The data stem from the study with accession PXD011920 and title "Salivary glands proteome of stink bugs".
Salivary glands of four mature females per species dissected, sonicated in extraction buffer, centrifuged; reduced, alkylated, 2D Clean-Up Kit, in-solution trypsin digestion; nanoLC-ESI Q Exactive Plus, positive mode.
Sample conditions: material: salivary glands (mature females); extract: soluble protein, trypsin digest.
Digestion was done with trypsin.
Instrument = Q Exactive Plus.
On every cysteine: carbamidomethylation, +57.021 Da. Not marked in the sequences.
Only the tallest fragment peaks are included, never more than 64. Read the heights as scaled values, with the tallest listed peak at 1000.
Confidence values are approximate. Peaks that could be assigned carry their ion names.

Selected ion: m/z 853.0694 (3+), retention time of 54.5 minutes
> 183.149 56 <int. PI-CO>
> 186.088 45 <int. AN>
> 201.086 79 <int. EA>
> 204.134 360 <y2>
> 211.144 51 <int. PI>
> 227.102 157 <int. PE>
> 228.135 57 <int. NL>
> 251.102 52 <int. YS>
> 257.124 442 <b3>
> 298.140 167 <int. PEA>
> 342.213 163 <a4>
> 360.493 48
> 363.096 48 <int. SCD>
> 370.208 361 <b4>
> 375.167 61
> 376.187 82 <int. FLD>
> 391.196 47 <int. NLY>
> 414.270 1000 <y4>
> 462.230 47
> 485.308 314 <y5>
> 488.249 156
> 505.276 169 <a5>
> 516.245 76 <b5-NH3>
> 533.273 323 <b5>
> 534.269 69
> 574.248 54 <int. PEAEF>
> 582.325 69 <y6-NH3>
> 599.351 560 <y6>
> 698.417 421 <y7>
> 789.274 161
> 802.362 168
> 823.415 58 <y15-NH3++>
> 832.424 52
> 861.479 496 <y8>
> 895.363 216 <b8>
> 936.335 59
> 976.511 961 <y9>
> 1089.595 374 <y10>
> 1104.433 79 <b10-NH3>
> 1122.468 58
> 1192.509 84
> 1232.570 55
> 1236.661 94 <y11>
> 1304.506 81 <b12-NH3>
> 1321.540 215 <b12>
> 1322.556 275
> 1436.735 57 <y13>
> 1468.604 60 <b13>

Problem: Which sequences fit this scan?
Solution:
1. AANLYSCDPEAEFLDYVNAPIGK: 0.99